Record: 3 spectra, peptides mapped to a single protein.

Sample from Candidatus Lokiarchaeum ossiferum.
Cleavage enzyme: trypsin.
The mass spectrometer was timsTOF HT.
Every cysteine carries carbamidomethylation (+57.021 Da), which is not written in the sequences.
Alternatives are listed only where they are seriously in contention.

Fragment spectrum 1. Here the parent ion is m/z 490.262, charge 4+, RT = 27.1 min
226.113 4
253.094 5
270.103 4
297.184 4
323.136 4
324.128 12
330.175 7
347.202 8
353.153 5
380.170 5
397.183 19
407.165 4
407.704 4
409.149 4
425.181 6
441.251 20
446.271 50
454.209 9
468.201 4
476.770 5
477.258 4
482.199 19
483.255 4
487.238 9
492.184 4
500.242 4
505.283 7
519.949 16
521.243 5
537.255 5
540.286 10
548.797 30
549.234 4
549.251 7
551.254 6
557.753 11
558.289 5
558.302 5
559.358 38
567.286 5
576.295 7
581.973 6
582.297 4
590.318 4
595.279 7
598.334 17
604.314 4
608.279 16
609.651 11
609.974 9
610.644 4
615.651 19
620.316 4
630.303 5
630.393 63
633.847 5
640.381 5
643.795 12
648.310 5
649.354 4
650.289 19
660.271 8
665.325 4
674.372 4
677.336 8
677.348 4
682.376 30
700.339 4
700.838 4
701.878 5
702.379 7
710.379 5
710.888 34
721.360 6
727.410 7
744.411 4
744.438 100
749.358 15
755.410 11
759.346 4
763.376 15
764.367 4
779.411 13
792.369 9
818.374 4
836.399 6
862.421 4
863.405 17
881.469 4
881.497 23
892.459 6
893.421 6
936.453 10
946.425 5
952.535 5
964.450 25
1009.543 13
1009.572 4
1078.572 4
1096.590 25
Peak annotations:
347.202: y(3) +TAR
446.271: y(4) +V
559.358: y(5) +I
630.393: y(6) +A
744.438: y(7) +N
881.497: y(8) +H
441.251: y(8)^2+
952.535: y(9) +A
476.770: y(9)^2+
1009.543: y(10) +G
505.283: y(10)^2+
1096.590: y(11) +S
548.797: y(11)^2+
598.334: y(12)^2+ +V
633.847: y(13)^2+ +A
682.376: y(14)^2+ +P
710.888: y(15)^2+ +G
779.411: y(16)^2+ +H
519.949: y(16)^3+
558.289: y(17)^3+ +D
581.973: y(18)^3+ +A
615.651: y(19)^3+ +T
595.279: b(6)
763.376: b(8) +PA
700.339: b(15)^2+
892.459: b(19)^2+
330.175: y(3)-NH3
727.410: y(7)-NH3
1078.572: y(11)-H2O
540.286: y(11)-NH3^2+
701.878: y(15)-H2O^2+
702.379: y(15)-NH3^2+
567.286: a(6)
253.094: int DH
324.128: int ADH
380.170: int GAHN
407.165: int DHGP
425.181: int TADH
483.255: int PAVSGA
700.838: b(15)^2+ isotope
Assignment: LTADHGPAVSGAHNAIVTAR
Reliability: 0.99

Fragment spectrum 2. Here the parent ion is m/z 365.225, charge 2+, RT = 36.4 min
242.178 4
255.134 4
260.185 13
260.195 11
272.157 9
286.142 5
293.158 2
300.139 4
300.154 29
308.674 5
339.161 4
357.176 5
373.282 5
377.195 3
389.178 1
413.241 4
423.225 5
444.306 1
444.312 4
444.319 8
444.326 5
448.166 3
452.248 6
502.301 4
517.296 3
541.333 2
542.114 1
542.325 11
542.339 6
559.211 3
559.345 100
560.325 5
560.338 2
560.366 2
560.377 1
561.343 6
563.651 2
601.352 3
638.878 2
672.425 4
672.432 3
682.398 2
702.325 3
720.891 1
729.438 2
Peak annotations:
260.195: y(2) +IK
373.282: y(3) +I
444.319: y(4) +A
559.345: y(5) +D
672.432: y(6) +L
286.142: b(3) +GLD
357.176: b(4) +A
541.333: y(5)-H2O
542.325: y(5)-NH3
339.161: b(4)-H2O
452.248: b(5)-H2O
300.154: int LDA
413.241: int LDAI
Assignment: GLDAIIK
Reliability: 0.98

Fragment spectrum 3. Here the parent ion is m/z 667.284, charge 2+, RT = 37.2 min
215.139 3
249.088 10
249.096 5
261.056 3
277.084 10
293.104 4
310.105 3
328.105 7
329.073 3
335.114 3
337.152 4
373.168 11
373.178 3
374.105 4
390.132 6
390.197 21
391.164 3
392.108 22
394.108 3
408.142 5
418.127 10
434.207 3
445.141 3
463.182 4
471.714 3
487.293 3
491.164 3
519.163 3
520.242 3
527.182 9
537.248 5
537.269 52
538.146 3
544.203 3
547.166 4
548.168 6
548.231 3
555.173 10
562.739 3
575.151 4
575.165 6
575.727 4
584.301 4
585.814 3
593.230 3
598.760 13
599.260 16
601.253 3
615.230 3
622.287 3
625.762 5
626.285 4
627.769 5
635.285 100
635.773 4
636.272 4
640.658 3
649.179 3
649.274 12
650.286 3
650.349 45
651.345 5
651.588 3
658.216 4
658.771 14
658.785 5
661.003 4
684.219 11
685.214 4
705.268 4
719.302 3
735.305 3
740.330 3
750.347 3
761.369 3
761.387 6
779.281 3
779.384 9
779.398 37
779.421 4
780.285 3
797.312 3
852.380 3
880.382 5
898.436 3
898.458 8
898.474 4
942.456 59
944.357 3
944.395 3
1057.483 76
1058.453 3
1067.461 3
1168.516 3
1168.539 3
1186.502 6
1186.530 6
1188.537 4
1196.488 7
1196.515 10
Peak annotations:
390.197: y(3) +NEK
537.269: y(4) +F
650.349: y(5) +L
779.398: y(6) +E
942.456: y(7) +Y
1057.483: y(8) +D
1186.530: y(9) +E
277.084: b(2) +M[Oxidation]E
392.108: b(3) +D
555.173: b(4) +Y
684.219: b(5) +E
797.312: b(6) +L
944.357: b(7) +F
373.168: y(3)-NH3
520.242: y(4)-NH3
761.387: y(6)-H2O
1168.516: y(9)-H2O
374.105: b(3)-H2O
779.281: b(6)-H2O
249.088: a(2)
527.182: a(4)
635.285: parent-CH4SO^2+
658.771: parent-NH3^2+
390.132: int EDY-H2O
391.164: int FNE
408.142: int EDY
Assignment: M[Oxidation]EDYELFNEK
Reliability: 0.99

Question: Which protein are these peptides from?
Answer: ATP citrate synthase (NEF87_000072, A0ABY6HJT3).

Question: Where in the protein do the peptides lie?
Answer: MEDYELFNEK (1-10), GLDAIIK (374-380), LTADHGPAVSGAHNAIVTAR (412-431).

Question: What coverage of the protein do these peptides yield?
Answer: Of 610 residues, they cover 37 (6%).